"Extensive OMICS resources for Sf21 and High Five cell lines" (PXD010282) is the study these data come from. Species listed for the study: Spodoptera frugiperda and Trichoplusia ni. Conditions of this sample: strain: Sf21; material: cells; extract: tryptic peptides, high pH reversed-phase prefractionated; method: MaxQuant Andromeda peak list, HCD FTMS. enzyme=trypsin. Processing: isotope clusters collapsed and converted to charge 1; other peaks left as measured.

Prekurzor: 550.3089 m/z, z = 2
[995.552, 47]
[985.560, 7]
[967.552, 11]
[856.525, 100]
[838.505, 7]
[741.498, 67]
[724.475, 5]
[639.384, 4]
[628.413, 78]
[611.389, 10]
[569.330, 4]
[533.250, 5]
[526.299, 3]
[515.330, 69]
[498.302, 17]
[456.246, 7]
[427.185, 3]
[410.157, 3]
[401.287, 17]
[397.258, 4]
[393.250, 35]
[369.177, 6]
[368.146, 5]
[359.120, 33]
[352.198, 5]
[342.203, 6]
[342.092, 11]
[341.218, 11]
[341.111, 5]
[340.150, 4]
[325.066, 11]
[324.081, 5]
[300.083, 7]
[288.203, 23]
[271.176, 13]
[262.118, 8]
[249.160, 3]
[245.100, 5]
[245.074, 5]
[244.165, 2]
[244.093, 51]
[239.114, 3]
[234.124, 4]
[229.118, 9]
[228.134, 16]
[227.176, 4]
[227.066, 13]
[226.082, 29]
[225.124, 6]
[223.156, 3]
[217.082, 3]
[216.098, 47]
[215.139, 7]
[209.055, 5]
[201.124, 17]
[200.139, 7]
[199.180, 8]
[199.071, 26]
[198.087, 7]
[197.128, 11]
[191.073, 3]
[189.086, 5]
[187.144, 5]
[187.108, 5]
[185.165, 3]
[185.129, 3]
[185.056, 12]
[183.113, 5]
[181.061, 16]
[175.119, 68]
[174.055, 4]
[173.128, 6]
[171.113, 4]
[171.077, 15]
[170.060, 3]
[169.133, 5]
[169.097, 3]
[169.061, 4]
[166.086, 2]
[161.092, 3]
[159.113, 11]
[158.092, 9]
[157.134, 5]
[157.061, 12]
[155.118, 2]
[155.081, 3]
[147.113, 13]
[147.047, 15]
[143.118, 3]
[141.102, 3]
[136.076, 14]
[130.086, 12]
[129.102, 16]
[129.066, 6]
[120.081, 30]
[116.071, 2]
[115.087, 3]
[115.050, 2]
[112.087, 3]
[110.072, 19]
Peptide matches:
#1 NEDLLNILR (0.99)
Chemical formula: C47H82N14O16; Theoretical neutral mass: 1098.6033 Da; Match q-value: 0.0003; Measured neutral mass: 1098.603 Da; Order not shown by the fragments: none
Peak assignments: [(175.12, "y(1)"), (288.20, "y(2)"), (401.29, "y(3)"), (515.33, "y(4)"), (628.41, "y(5)"), (741.50, "y(6)"), (856.53, "y(7)"), (985.56, "y(8)"), (244.09, "b(2)"), (359.12, "b(3)"), (158.09, "y(1)-NH3"), (271.18, "y(2)-NH3"), (498.30, "y(4)-NH3"), (611.39, "y(5)-NH3"), (724.48, "y(6)-NH3"), (967.55, "y(8)-H2O"), (226.08, "b(2)-H2O"), (227.07, "b(2)-NH3"), (341.11, "b(3)-H2O"), (342.09, "b(3)-NH3"), (216.10, "a(2)"), (199.18, "LL-CO internal"), (200.14, "LN-CO internal"), (201.12, "DL-CO internal"), (227.18, "LL internal"), (228.13, "LN internal"), (229.12, "DL internal"), (341.22, "LLN internal"), (342.20, "DLL internal"), (456.25, "DLLN internal"), (112.09, "imm. R-NH3")]